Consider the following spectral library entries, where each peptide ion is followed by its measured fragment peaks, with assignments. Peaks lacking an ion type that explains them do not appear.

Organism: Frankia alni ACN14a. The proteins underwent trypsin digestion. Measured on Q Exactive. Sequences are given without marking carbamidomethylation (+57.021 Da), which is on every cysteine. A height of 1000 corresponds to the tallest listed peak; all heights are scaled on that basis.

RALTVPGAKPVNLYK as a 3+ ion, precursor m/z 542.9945
(129.10 1000) "y1-H2O"
(130.09 223) "y1-NH3"
(136.08 534) "imm(Y)"
(147.11 313) "y1"
(226.12 159) "int PGA"
(310.18 175) "y2"
(311.17 233) "int PVN"
(354.21 115) "int PGAK"
(367.22 90) "y6 2+"
(396.26 89) "int AKPV"
(423.25 51) "y3"
(424.26 242) "b4-H2O"
(442.28 325) "b4"
(513.35 394) "a5"
(535.31 67) "y10-NH3 2+"
(537.31 97) "y4"
(541.35 759) "b5"
(587.32 77) "int PVNLY"
(602.86 86) "b12 2+"
(636.36 56) "y5"
(659.40 46) "b13 2+"
(695.43 174) "b7"
(733.43 633) "y6"
(738.47 311) "a8"
(766.46 388) "b8"
(861.51 45) "y7"
(894.56 131) "b9"
(989.58 91) "y9"
(1086.64 97) "y10"
Confidence in the match: near certain

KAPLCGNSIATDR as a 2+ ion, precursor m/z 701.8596
(101.11 19) "a1"
(133.04 30) "imm(C(cam))"
(141.10 37) "int AP-CO"
(158.09 18) "y1-NH3"
(169.10 62) "int AP"
(175.12 309) "y1"
(182.13 59) "b2-H2O"
(183.11 17) "b2-NH3"
(183.15 348) "int PL-CO"
(200.14 88) "b2"
(211.14 202) "int PL"
(274.12 15) "int LC"
(371.18 129) "int PLC"
(391.19 39) "y3"
(442.21 13) "int APLC"
(462.23 119) "y4"
(497.22 55) "y9 2+"
(542.24 20) "int PLCGN"
(553.76 42) "y10 2+"
(575.31 47) "y5"
(593.28 40) "y11-H2O 2+"
(593.78 45) "y11-NH3 2+"
(602.29 1000) "y11 2+"
(637.81 156) "y12 2+"
(662.35 72) "y6"
(693.35 52) "p-NH3 2+"
(724.35 13) "b7-NH3"
(776.38 55) "y7"
(833.41 303) "y8"
(993.44 599) "y9"
(1106.53 151) "y10"
(1203.58 343) "y11"
(1228.60 14) "b12"
(1274.62 95) "y12"
Confidence in the match: near certain

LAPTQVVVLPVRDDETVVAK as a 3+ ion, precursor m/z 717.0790
(157.13 335) "a2"
(185.13 193) "b2"
(200.14 177) "y2-H2O"
(201.12 65) "y2-NH3"
(218.15 528) "y2"
(309.16 459) "int PTQ-H2O"
(311.17 44) "int TQV-H2O"
(317.22 307) "y3"
(327.17 486) "int PTQ"
(327.20 44) "int QVV"
(329.18 85) "int TQV"
(426.23 334) "int PTQV"
(428.25 52) "int TQVV"
(517.34 81) "y5"
(525.30 163) "int PTQVV"
(614.83 261) "y11 2+"
(624.37 89) "int PTQVVV"
(646.38 83) "y6"
(655.71 293) "y18 3+"
(656.04 385) "y18 3+ isotope"
(671.37 270) "y12 2+"
(720.91 579) "y13 2+"
(770.44 1000) "y14 2+"
(819.98 864) "y15 2+"
(875.00 43) "y16-H2O 2+"
(875.50 198) "y16-NH3 2+"
(884.00 685) "y16 2+"
(926.02 61) "y17-NH3 2+"
(934.53 545) "y17 2+"
(983.06 337) "y18 2+"
(1228.66 204) "y11"
(1341.73 91) "y12"
(1440.82 94) "y13"
(1539.88 67) "y14"
Confidence in the match: near certain

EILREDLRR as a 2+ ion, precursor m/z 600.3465
(86.10 343) "imm(L/I)"
(112.09 71) "imm(R-NH3)"
(157.11 96) "y1-H2O"
(158.09 44) "y1-NH3"
(175.12 1000) "y1"
(215.14 69) "a2"
(243.13 35) "b2"
(270.19 17) "int LR"
(426.29 31) "y3-H2O"
(427.27 34) "y3-NH3"
(444.31 110) "y3"
(512.31 17) "b4"
(513.29 77) "b8 2+"
(526.81 28) "y8-H2O 2+"
(535.82 46) "y8 2+"
(559.33 28) "y4"
(591.34 791) "p-H2O 2+"
(591.84 994) "p-NH3 2+"
(756.39 311) "b6"
(869.46 17) "b7"
(1007.55 45) "b8-H2O"
(1008.56 51) "b8-NH3"
(1025.58 167) "b8"
Confidence in the match: near certain